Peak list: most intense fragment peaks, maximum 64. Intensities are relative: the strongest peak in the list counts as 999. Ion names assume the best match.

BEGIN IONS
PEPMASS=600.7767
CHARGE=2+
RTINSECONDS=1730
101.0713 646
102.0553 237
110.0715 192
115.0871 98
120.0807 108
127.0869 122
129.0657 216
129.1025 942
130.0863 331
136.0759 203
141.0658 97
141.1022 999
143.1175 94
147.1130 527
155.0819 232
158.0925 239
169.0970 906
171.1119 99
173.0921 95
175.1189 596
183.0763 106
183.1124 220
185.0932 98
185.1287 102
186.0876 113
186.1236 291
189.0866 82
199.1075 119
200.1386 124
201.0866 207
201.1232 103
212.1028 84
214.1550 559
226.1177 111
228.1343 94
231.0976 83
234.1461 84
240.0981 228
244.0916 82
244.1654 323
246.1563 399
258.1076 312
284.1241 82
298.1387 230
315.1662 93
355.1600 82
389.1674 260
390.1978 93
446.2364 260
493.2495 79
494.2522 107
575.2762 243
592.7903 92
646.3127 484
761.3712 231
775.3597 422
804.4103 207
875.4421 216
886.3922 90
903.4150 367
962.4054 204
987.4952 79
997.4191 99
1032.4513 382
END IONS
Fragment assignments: 175.1189 is y1 +R, 246.1563 is y2 +A, 446.2364 is y4 +AE, 575.2762 is y5 +E, 646.3127 is y6 +A, 775.3597 is y7 +E, 903.4150 is y8 +Q, 1032.4513 is y9 +E, 169.0970 is b2 +(+26)-AA, 298.1387 is b3 +E, 158.0925 is y1-NH3, 886.3922 is y8-NH3, 141.1022 is a2, 101.0713 is Q immonium, 102.0553 is E immonium
ID: (+26)-AAEQEAEAEAR, probability 0.85
Calculated mass: 1199.5418 Da
Explained intensity: 42%
Backbone bonds with an ion: 8 of 10
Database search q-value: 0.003
Protein match: NAD(P)-binding domain-containing protein (D9Q98_010055, A0A9D4TN01)
Protein positions: 689-699
Protein's organism: Chlorella vulgaris
Residues whose order the peaks leave open: A1-A2, A8-E9

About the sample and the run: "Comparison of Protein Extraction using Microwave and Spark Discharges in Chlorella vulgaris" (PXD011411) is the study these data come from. Sample: Chlorella vulgaris. Experimental condition: material: whole cells; treatment: spark discharge; extract: pellet; time: directly processed. The protein sample was treated with trypsin for digestion. Setup: Q Exactive, HCD.